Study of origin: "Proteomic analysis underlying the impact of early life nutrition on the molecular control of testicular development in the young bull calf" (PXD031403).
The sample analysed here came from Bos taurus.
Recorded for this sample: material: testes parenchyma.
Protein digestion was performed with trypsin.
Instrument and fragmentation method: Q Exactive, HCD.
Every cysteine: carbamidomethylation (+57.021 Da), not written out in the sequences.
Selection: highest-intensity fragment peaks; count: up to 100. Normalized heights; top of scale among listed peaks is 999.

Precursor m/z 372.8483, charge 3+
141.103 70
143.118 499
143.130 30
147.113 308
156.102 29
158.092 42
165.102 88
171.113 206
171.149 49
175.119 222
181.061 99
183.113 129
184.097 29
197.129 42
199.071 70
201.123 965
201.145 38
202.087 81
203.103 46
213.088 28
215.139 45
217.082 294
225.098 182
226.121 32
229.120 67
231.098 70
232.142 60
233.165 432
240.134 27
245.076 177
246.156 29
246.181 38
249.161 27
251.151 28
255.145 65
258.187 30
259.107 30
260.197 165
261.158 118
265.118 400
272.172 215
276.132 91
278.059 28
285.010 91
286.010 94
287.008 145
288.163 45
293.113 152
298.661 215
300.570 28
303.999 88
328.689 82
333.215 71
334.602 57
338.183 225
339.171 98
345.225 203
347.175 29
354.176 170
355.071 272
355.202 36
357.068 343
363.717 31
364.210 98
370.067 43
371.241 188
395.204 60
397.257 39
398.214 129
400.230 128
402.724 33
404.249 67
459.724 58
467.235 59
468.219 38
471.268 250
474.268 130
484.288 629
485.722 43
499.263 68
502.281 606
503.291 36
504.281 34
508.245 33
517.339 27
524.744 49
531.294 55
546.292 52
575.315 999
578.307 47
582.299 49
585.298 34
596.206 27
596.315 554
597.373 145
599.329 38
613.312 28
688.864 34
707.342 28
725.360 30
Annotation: y1 +K (147.113), y3 +GG (261.158), y4 +H (398.214), y5 +T (499.263), y6 +P (596.315), y6^2 (298.661), y7 +E (725.360), b2 +DL (229.120), b9^2 (485.722), y6-H2O (578.307), y7-H2O (707.342), y7-H2O^2 (354.176), a2 (201.123)
Candidate sequences:
  DLYEPTHGGK [confident, 99%]
Monoisotopic mass: 1115.5247 Da; Error: -1.5 ppm; Bond coverage: 7 of 9; Taxon: Bos taurus; Order not fixed by the main ion series: D1-L2